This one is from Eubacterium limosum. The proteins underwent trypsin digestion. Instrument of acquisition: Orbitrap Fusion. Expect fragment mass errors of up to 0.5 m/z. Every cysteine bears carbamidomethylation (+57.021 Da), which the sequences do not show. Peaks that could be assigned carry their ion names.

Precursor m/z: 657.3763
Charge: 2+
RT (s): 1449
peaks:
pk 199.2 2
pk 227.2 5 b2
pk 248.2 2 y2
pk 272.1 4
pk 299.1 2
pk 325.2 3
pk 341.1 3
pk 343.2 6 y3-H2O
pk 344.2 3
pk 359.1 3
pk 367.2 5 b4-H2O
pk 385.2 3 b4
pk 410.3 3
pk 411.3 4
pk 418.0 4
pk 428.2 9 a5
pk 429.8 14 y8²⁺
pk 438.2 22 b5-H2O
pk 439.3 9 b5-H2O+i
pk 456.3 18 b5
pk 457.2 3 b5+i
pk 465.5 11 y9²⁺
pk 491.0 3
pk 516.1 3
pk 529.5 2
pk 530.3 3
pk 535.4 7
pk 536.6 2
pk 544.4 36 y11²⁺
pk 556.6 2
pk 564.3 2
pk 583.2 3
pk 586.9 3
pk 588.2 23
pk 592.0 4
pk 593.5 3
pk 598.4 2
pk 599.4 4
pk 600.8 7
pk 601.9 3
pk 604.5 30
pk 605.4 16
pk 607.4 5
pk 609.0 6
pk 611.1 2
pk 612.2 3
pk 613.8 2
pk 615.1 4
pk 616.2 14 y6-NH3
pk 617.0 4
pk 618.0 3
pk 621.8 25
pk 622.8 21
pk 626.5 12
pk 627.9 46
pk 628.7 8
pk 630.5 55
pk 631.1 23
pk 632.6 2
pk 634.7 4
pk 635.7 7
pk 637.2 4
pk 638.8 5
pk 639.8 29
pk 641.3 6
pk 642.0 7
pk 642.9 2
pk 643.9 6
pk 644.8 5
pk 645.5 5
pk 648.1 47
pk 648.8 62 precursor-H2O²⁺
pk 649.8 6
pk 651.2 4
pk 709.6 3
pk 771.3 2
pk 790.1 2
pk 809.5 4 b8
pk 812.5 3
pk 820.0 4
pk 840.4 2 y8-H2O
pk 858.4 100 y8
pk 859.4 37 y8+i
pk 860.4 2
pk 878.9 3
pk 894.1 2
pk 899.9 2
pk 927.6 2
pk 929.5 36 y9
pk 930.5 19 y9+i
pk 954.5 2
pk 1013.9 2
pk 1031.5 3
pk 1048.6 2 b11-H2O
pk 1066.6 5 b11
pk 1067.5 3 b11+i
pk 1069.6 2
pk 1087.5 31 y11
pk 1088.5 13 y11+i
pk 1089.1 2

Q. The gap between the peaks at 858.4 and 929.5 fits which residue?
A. Here the gap is 71.1, a match for alanine (A) with its residue mass of 71.0.

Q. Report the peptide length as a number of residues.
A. Residue count: 13.

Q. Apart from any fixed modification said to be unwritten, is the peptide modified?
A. No, nothing to report.

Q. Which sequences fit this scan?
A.
* LLGTAPQQSGITK [0.99]

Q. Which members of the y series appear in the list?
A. y2, y8, y9 and y11.